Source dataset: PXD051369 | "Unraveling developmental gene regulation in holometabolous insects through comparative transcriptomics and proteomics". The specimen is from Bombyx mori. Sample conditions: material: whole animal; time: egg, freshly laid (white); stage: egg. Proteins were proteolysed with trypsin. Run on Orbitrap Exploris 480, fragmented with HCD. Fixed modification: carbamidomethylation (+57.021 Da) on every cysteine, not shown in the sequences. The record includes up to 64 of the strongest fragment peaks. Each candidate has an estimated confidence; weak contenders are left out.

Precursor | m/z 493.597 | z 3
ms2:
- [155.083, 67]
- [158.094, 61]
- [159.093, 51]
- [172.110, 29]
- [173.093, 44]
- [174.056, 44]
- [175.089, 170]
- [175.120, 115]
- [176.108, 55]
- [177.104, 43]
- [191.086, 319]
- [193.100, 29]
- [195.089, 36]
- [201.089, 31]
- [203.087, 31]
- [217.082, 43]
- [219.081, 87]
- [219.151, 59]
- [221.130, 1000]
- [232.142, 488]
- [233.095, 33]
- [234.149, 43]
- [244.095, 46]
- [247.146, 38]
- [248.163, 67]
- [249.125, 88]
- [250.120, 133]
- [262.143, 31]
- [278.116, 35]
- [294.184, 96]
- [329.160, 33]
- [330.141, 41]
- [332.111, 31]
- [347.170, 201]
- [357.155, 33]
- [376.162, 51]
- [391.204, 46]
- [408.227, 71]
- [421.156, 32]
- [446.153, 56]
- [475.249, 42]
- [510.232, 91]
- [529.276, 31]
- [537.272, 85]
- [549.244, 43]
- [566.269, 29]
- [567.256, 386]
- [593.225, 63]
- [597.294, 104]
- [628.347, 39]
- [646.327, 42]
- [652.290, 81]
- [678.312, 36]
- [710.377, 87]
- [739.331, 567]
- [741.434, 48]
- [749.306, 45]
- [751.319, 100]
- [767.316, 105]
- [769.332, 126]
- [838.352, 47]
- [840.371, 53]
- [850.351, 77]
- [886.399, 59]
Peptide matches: none found